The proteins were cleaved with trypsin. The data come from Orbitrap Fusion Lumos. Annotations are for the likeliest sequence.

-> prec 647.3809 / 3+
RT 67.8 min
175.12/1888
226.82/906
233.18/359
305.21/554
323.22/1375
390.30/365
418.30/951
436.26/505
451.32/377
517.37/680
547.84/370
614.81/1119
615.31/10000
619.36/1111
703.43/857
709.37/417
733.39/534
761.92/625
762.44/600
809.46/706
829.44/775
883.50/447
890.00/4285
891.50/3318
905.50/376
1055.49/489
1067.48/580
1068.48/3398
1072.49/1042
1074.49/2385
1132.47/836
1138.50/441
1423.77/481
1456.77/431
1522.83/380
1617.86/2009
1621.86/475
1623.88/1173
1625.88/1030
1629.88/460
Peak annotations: none made
Leading candidate: no reliable match